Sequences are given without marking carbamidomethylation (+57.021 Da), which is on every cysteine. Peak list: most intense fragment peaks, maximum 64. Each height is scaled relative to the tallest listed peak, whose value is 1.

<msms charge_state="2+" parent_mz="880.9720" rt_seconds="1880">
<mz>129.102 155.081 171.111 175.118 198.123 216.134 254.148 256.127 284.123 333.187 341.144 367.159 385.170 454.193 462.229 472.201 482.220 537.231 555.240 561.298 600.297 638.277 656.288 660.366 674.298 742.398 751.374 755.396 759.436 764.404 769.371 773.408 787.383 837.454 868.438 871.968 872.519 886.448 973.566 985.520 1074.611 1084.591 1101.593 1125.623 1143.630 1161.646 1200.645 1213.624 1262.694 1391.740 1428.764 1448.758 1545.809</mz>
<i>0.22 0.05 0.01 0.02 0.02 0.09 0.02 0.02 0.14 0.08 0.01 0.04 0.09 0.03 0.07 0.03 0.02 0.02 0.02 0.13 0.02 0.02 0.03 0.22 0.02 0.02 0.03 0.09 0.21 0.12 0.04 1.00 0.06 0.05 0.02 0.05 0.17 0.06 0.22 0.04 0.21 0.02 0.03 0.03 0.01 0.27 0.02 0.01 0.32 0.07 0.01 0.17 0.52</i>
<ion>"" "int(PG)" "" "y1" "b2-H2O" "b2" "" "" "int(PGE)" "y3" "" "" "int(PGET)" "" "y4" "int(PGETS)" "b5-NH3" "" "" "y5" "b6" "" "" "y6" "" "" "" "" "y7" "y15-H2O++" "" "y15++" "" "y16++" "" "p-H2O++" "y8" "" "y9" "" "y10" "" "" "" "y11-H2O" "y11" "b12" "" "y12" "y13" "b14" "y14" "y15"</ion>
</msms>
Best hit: SKPGETSTTLVVVEGTR
Probability: 0.99
Modified residues: none
Elemental formula: C74H129N21O28
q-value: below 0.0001
Precursor neutral mass: 1759.929 Da
Residues the ladder does not order: G15-T16

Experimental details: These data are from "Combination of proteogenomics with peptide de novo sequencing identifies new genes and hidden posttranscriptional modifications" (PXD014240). The specimen is from Sordaria macrospora. Sample conditions: strain: R19027 (wild type); genotype: wild type; genome: PRJNA391581; material: mycelium; time: 7 days; medium: BMM liquid medium; method: trypsin digestion, pH 8. Digestion: trypsin.